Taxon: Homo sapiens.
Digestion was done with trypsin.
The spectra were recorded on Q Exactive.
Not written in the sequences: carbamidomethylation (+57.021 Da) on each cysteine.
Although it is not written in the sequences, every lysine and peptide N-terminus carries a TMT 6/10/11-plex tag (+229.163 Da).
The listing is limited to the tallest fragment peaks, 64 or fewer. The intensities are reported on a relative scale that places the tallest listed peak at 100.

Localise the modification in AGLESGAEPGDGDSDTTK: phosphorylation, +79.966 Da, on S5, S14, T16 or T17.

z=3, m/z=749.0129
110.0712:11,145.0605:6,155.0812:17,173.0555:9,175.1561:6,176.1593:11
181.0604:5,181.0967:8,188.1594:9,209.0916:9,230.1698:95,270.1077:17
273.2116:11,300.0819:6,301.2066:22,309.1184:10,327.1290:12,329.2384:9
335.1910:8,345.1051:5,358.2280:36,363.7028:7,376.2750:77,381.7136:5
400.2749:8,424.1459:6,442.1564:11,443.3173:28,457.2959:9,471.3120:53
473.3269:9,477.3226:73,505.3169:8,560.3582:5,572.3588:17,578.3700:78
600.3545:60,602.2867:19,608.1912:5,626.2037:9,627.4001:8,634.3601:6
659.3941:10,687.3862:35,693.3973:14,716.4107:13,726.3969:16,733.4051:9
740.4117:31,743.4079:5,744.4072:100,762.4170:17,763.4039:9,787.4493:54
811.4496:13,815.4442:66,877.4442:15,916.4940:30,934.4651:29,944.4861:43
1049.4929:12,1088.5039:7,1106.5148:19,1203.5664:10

It is on S14, making the peptide AGLESGAEPGDGDS[+79.9663]DTTK. S14 fits y3 at 578.3700 and y4 at 693.3973; the alternative, T16, fails to. A modification at S14 accounts for y2 at 477.3226, y3 at 578.3700 and y4 at 693.3973, whereas one at T17 does not. For b6 at 744.4072, b7 at 815.4442 and b8 at 944.4861, S14 gives a match and placement on S5 gives none.

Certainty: 0.99
Peak labels: 145.0605 -> int(SG), 155.0812 -> int(PG), 173.0555 -> int(GD), 230.1698 -> cleaved tag, 270.1077 -> int(PGD), 273.2116 -> a1, 301.2066 -> b1, 327.1290 -> int(PGDG), 345.1051 -> int(GDGD), 358.2280 -> b2, 376.2750 -> y1, 381.7136 -> y5-H3PO4²⁺, 442.1564 -> int(PGDGD), 443.3173 -> a3, 471.3120 -> b3, 477.3226 -> y2, 560.3582 -> y3-H2O, 572.3588 -> a4, 578.3700 -> y3, 600.3545 -> b4, 602.2867 -> y10-H3PO4²⁺, 659.3941 -> a5, 687.3862 -> b5, 693.3973 -> y4, 716.4107 -> a6, 726.3969 -> b6-H2O, 744.4072 -> b6, 762.4170 -> y5-H3PO4, 787.4493 -> a7, 815.4442 -> b7, 877.4442 -> y6-H3PO4, 916.4940 -> a8, 934.4651 -> y7-H3PO4, 944.4861 -> b8, 1049.4929 -> y8-H3PO4, 1106.5148 -> y9-H3PO4, 1203.5664 -> y10-H3PO4